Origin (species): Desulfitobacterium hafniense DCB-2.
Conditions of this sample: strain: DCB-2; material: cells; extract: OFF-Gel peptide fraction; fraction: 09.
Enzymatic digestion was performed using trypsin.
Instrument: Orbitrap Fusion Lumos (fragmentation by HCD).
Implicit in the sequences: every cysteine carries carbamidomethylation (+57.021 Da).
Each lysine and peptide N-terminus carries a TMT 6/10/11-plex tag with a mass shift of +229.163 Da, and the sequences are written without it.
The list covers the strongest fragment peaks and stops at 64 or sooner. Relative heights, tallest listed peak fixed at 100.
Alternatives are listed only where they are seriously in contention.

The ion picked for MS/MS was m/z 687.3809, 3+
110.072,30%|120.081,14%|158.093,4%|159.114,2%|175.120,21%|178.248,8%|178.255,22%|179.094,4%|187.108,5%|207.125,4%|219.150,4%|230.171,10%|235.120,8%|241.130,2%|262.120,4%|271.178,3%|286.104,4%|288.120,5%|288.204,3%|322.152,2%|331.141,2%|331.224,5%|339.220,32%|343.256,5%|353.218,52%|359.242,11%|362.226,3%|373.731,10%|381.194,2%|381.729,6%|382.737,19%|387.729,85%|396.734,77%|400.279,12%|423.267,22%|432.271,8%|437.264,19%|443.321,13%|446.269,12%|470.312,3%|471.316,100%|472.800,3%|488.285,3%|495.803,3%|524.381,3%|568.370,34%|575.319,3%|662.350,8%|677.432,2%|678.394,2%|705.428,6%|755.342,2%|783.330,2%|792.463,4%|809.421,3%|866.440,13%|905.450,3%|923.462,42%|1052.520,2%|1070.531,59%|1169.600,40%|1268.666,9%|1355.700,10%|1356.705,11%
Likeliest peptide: IGAPHSVVFGGFSSEALR
Assignment confidence: 0.99
PTMs: only the fixed ones
Molecular formula: C91[13C]4H147N24[15N]O26
Precursor error: +7.5 ppm
Intensity explained: 82%
Cleavages seen: 17 of 17
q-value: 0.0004
Neutral mass: 2059.121 Da
Stretches of unproven order: none
Annotation: 175.120 [y1 +R], 288.204 [y2 +L], 359.242 [y3 +A], 488.285 [y4 +E], 575.319 [y5 +S], 662.350 [y6 +S], 809.421 [y7 +F], 866.440 [y8 +G], 923.462 [y9 +G], 1070.531 [y10 +F], 1169.600 [y11 +V], 1268.666 [y12 +V], 1355.700 [y13 +S], 343.256 [b1 +I], 400.279 [b2 +G], 471.316 [b3 +A], 568.370 [b4 +P], 705.428 [b5 +H], 353.218 [b5^2], 792.463 [b6 +S], 396.734 [b6^2], 446.269 [b7^2 +V], 495.803 [b8^2 +V], 158.093 [y1-NH3], 271.178 [y2-NH3], 905.450 [y9-H2O], 1052.520 [y10-H2O], 387.729 [b6-H2O^2], 437.264 [b7-H2O^2], 443.321 [a3], 677.432 [a5], 159.114 [SV-CO internal], 187.108 [SV internal], 207.125 [PH-CO internal], 235.120 [PH internal], 262.120 [FGG internal], 288.120 [SEA internal], 322.152 [PHS internal], 110.072 [immonium H], 120.081 [immonium F], 230.171 [whole tag], 1356.705 [y13 13C]